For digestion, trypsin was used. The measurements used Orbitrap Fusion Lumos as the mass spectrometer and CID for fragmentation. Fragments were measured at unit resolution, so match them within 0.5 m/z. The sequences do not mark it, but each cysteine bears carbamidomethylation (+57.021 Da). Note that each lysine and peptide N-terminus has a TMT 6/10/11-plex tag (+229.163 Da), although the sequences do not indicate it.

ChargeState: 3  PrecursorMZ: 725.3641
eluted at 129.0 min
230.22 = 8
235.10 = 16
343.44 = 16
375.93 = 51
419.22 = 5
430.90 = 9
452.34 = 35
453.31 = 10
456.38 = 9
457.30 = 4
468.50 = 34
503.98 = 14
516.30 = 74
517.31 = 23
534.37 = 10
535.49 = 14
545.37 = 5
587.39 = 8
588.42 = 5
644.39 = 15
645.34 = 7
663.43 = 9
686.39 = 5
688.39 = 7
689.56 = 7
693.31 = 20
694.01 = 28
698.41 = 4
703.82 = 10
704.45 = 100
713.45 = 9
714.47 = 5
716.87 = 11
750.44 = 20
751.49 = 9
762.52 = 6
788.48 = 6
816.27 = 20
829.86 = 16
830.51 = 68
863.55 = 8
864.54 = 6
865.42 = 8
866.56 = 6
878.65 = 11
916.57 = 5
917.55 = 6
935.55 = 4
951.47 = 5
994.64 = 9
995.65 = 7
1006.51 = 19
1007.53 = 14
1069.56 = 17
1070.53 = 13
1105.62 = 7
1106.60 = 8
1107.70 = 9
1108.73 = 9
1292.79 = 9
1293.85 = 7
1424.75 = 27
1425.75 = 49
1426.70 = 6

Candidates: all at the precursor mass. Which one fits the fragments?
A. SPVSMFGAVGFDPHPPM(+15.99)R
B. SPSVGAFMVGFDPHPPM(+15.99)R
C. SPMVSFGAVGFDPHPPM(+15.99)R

(C)
Matched b and y ions: 13 for A, 12 for B and 15 for C.

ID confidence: very strong
Identified fragments:
516.30  y4+
375.93  y6++
468.50  b7++
1424.75  b12+
750.44  y6+
1006.51  b8+
1069.56  y9+
829.86  b14++
644.39  b4+
1007.53  b8+ isotope
535.49  y9++
503.98  b8++
1070.53  y9+ isotope
878.65  b15++ or b6+
703.82  b12-H2O++
751.49  y6+ isotope
865.42  y7+
1105.62  b9+
645.34  b4+ isotope
866.56  y7+ isotope
917.55  b7-H2O+
419.22  y3+
545.37  b3+
935.55  b7+